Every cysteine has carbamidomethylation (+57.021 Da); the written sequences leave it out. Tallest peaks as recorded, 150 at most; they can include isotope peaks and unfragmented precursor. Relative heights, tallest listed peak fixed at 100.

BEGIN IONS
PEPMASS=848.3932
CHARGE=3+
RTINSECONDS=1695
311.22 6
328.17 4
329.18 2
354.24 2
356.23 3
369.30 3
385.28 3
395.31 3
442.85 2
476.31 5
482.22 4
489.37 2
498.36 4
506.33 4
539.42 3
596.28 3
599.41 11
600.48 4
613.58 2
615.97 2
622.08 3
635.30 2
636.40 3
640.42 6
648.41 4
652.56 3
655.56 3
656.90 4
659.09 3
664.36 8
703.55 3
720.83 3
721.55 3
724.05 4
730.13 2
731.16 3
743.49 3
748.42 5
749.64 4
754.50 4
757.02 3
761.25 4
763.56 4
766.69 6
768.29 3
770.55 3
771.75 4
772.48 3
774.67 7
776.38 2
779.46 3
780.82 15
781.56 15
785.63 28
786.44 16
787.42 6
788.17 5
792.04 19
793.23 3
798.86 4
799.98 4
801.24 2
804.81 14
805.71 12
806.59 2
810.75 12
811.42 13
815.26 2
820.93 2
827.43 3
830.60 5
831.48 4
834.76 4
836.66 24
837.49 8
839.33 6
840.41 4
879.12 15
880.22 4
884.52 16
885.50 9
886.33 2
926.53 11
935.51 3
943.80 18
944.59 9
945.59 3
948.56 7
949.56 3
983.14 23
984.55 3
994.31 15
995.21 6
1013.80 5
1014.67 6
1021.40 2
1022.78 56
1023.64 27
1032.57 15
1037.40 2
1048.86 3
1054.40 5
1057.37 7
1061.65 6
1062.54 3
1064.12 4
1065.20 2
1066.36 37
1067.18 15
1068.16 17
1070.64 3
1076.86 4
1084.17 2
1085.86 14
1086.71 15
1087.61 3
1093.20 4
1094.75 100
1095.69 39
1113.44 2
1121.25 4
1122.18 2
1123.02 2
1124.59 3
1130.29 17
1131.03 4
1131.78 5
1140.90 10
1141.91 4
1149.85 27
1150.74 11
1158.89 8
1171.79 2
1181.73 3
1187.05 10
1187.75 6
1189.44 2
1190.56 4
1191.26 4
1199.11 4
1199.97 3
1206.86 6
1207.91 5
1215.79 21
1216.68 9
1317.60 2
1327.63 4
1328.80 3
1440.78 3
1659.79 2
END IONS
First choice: IGGGAGSGTEASNEENEVVWTHDVK (prob. 99%)
Modified residues: none; Elemental formula: C106H163N31O42; Precursor error: +0.2 ppm; Share of listed intensity explained: 40%; Bond coverage: 16 of 24; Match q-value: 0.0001; Source protein: GTP-binding protein, putative (Tb09.211.0810, Q38E75); Residues: 360-384; Taxon: Trypanosoma brucei; Measured neutral mass: 2542.158 Da
Fragment ions: b_5 (356.23); y_4 (498.36); y_5 (599.41); y_5 iso1 (600.48); b_17²⁺ (780.82); y_6 (785.63); y_6 iso1 (786.44); y_23³⁺ (792.04); y_24³⁺ (810.75); y_15²⁺ (879.12); y_7 (884.52); y_7 iso1 (885.50); y_16²⁺ (943.80); y_17²⁺ (994.31); y_18²⁺ (1022.78); y_19²⁺ (1066.36); y_20²⁺ (1094.75); y_21²⁺ (1130.29); b_23²⁺ or y_22-H2O²⁺ (1149.85); y_22²⁺ (1158.89); y_23²⁺ (1187.05); y_24²⁺ (1215.79); b_15 (1317.60); b_18 (1659.79)

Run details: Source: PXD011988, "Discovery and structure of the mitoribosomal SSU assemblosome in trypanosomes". Sample source (organism): Trypanosoma brucei brucei TREU927. Sample details: strain: TREU927; material: affinity-purified mitoribosomal small subunit assembly intermediate. Digested with trypsin. Measurements were performed with LTQ Orbitrap Elite as the instrument. Expect fragment mass errors of up to 0.5 m/z.